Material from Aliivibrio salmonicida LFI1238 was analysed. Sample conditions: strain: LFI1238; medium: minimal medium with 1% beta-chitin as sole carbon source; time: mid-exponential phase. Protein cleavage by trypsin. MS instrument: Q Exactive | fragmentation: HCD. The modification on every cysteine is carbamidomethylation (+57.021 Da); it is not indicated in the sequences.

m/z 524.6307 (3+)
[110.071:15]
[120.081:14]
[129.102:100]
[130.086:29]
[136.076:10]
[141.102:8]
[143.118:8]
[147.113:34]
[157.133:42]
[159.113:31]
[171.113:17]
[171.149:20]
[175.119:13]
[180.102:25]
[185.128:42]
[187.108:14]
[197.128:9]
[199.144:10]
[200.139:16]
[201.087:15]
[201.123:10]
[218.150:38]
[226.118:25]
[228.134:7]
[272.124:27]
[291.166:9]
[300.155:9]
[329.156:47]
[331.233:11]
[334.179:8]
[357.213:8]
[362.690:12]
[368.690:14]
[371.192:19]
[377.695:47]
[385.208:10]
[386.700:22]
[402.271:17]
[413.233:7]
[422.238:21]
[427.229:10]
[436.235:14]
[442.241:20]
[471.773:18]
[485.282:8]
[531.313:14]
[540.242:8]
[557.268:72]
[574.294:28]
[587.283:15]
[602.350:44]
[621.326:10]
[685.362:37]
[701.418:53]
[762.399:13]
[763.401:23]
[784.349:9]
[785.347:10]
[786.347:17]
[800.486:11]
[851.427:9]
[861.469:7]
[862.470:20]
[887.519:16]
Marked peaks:
129.102,y1-H2O
130.086,y1-NH3
143.118,VA-CO internal
147.113,y1
157.133,AI-CO internal
159.113,SV-CO internal
171.113,VA internal
171.149,VV-CO internal
185.128,AI internal
187.108,SV internal
199.144,VV internal
200.139,y2-H2O
201.087,AE internal
201.123,y2-NH3
218.150,y2
272.124,AEA internal
300.155,VAE internal
329.156,b3
331.233,y3
334.179,b6-H2O++
357.213,IDK internal
371.192,VAEA internal
377.695,b7-H2O++
385.208,AEAI internal
386.700,b7++
402.271,y4
427.229,b8-H2O++
436.235,b8++
442.241,b4
531.313,y5
540.242,b5-NH3
557.268,b5
602.350,y6
621.326,b12++
685.362,b6
701.418,y7
800.486,y8
887.519,y9
Best match: RGDIDKSVVAEAIAK
Certainty: 0.99
PTMs: none | Formula: C67H118N20O23 | Calculated mass: 1570.8679 Da | Share of listed intensity explained: 72% | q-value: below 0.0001 | Protein match: Pyruvate dehydrogenase E1 component (aceE, B6ELF6) | Precursor neutral mass: 1570.870 Da